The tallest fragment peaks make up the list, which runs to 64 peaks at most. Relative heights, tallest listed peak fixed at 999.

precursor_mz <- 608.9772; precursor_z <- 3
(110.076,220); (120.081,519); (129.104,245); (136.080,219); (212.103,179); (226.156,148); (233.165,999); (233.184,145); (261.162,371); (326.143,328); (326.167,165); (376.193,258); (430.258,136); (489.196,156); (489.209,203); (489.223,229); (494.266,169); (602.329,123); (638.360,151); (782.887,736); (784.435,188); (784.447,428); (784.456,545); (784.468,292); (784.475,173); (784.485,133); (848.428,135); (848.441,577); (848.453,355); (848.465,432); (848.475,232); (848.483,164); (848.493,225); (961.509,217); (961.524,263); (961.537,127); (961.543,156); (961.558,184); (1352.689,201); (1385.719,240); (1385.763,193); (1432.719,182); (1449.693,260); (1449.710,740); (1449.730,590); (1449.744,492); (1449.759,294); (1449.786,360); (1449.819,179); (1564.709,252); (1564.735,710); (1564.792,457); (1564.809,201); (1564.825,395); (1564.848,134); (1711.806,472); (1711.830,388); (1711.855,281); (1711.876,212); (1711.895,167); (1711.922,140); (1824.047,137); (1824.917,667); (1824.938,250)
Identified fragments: 494.266 (y4), 848.453 (y7 +PKE), 961.537 (y8 +L), 1352.689 (y11 +NNY), 1449.744 (y12 +P), 1564.792 (y13 +D), 782.887 (y13++), 1711.830 (y14 +F), 261.162 (b2 +IF), 376.193 (b3 +D), 129.104 (y1-H2O), 784.456 (y7-CH4SO), 1432.719 (y12-NH3), 233.165 (a2), 1824.917 (precursor), 489.209 (int(PNNY)), 120.081 (imm F)
Proposed peptide: IFDPNNYLPKESM[+15.9949]LK
Estimated probability: 99%
PTMs: oxidation on M13 | Precursor mass error: -1.6 ppm | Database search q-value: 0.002 | Source protein: Apolipoprotein B-100 (APOB, P04114) | Residues: 660-674 | Protein's organism: Homo sapiens | Precursor neutral mass: 1823.910 Da | Order not fixed by the main ion series: N5-Y7, P9-E11, S12-K15

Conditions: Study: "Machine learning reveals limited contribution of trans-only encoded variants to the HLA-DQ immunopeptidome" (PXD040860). The sample was obtained from Homo sapiens. Conditions of this sample: run type: fraction series; strain: IHW09072; material: HLA-homozygous B lymphoblastoid cells; medium: RPMI with 15% fetal bovine serum and sodium pyruvate; extract: HLA-DQ-bound peptides (SPVL3 antibody affinity eluate); fraction: RP-HPLC fraction 23. Which protease was used? None; the peptides were measured undigested. The spectra were recorded on TripleTOF 5600.